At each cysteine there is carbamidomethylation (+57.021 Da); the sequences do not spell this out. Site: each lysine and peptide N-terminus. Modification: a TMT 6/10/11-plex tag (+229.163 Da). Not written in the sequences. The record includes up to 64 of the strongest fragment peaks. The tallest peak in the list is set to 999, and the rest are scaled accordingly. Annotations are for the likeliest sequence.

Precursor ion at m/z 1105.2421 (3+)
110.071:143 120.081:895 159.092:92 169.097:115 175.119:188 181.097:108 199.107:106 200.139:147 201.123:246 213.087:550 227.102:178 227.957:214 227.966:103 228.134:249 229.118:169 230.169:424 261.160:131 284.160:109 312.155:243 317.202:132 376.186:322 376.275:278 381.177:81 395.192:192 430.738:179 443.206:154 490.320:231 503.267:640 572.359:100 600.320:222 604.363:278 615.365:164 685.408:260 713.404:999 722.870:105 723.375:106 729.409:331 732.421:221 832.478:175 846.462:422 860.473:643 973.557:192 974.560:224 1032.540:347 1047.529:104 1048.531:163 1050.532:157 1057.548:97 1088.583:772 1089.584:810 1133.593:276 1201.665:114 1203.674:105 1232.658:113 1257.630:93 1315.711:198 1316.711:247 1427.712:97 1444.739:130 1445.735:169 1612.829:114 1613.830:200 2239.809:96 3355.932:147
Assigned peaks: 713.404: b5+ | 120.081: imm(F) | 1089.584: b8+ isotope | 1088.583: b8+ | 860.473: b6+ | 503.267: b3+ | 213.087: int PD | 230.169: cleaved tag | 846.462: y5+ | 1032.540: y6+ | 376.186: int FLD | 604.363: y3+ | 376.275: y1+ | 1133.593: y7+ | 685.408: a5+ | 228.134: int IN | 1316.711: b10+ isotope | 201.123: int IS | 312.155: int PDV | 490.320: y2+ | 974.560: b7+ isotope | 600.320: b4+ | 732.421: y4+ | 1613.830: y12+ isotope | 1315.711: b10+ | 395.192: int EPAP | 973.557: b7+ | 227.102: int EP | 832.478: a6+ | 229.118: int LD | 1445.735: y10+ isotope | 200.139: int IN-CO | 317.202: b1+ | 261.160: int IF | 1444.739: y10+ | 169.097: int PA | 1612.829: y12+ | 1201.665: b9+ | 1232.658: y8+ | 199.107: int EP-CO | 723.375: y10++ isotope | 722.870: y10++ | 1427.712: y10-NH3+ | 159.092: imm(W) | 381.177: int PAPD
Match: SGEPIFLDINISGEPAPDVTWNQNNK (prob. 99%)
Matched intensity: 82%; Bonds covered: 19 of 25; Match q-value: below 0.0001; Protein: Bent, isoform F (bt, D1YSG0); Neutral mass: 3312.704 Da

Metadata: Organism(s): Drosophila melanogaster. Sample details: material: embryos; time: 18-24 h after egg laying; extract: anti-HA immunoprecipitation; mixed conditions: BRWD3-HA IP and Oregon-R control IP, 3 replicates each. Proteins were proteolysed with trypsin. MS/MS on Orbitrap Fusion, fragmentation by HCD.